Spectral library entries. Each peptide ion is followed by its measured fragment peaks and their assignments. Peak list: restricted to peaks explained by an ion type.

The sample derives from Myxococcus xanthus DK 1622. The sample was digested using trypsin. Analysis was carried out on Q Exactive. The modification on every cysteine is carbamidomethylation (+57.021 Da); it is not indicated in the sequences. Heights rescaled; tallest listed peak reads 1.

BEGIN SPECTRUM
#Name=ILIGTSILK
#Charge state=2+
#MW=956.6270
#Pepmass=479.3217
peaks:
74.061,0.014 "imm(T)"
84.081,0.031 "imm(K-NH3)"
86.097,1.000 "imm(L/I)"
129.102,0.046 "y1-H2O+"
130.087,0.022 "y1-NH3+"
147.113,0.051 "y1+"
171.113,0.015 "IG internal"
199.181,0.407 "a2+"
201.124,0.017 "SI internal"
227.175,0.179 "b2+"
260.197,0.050 "y2+"
359.194,0.031 "IGTS internal"
373.281,0.014 "y3+"
460.313,0.016 "y4+"
567.349,0.017 "b6-H2O+"
618.381,0.111 "y6+"
731.466,0.210 "y7+"
844.553,0.053 "y8+"
END SPECTRUM
How sure: near certain, 99%

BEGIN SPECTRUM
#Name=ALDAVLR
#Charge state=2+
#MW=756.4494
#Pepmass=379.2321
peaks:
72.082,0.105 "imm(V)"
86.097,1.000 "imm(L/I)"
157.134,0.892 "a2+"
158.093,0.035 "y1-NH3+"
175.119,0.180 "y1+"
185.128,0.210 "b2+"
187.072,0.030 "DA internal"
201.123,0.031 "LD-CO internal"
229.118,0.035 "LD internal"
271.177,0.074 "y2-NH3+"
286.139,0.047 "DAV internal"
288.203,0.058 "y2+"
300.155,0.043 "b3+"
387.271,0.061 "y3+"
458.308,0.217 "y4+"
573.335,0.619 "y5+"
686.416,0.028 "y6+"
END SPECTRUM
How sure: near certain, 99%

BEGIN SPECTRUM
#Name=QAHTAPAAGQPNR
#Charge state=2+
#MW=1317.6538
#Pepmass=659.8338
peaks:
101.072,0.044 "a1+"
110.072,0.613 "imm(H)"
129.066,0.044 "AG internal"
175.119,0.055 "y1+"
182.093,0.155 "b2-H2O+"
239.114,0.222 "HT internal"
292.141,0.054 "AHT-H2O internal"
310.150,0.044 "AHT internal"
319.152,0.148 "b3-H2O+"
320.136,0.130 "b3-NH3+"
337.161,0.150 "b3+"
369.188,0.040 "y3-NH3+"
386.214,0.052 "y3+"
420.200,0.045 "b4-H2O+"
421.184,0.052 "b4-NH3+"
491.235,0.066 "b5-H2O+"
492.221,0.050 "b5-NH3+"
509.244,0.047 "b5+"
551.281,0.293 "y11-H2O++"
551.770,0.040 "y11-NH3++"
560.284,0.195 "y11++"
571.294,0.044 "y5+"
650.825,0.308 "precursor-H2O++"
810.422,1.000 "y8+"
881.455,0.491 "y9+"
982.504,0.454 "y10+"
1119.564,0.109 "y11+"
END SPECTRUM
How sure: near certain, 99%

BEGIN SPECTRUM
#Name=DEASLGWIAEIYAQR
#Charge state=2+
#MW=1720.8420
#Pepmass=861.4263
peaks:
136.076,0.233 "imm(Y)"
159.092,0.241 "imm(W)"
175.119,0.382 "y1+"
201.123,0.128 "SL internal"
217.082,0.262 "a2+"
245.077,0.558 "b2+"
316.113,0.251 "b3+"
374.216,0.137 "y3+"
385.136,0.378 "b4-H2O+"
403.148,0.203 "b4+"
537.280,0.252 "y4+"
650.366,0.228 "y5+"
779.404,0.225 "y6+"
850.442,0.809 "y7+"
963.524,0.726 "y8+"
1149.607,0.366 "y9+"
1206.626,1.000 "y10+"
1319.708,0.198 "y11+"
END SPECTRUM
How sure: near certain, 99%

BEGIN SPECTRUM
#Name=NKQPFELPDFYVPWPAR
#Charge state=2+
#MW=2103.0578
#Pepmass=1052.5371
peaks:
225.134,0.145 "b2-H2O+"
226.118,0.207 "b2-NH3+"
243.145,0.372 "b2+"
343.209,0.075 "y3+"
353.191,0.251 "b3-H2O+"
354.176,0.054 "b3-NH3+"
371.204,0.580 "b3+"
374.172,0.069 "PFE internal"
487.254,0.074 "PFEL internal"
626.342,0.242 "y5+"
725.410,0.059 "y6+"
922.468,0.072 "y15-H2O++"
922.955,0.047 "y15-NH3++"
1035.541,0.170 "y8+"
1247.610,0.552 "y10+"
1360.703,0.208 "y11+"
1636.828,0.063 "y13+"
1733.868,1.000 "y14+"
END SPECTRUM
How sure: near certain, 99%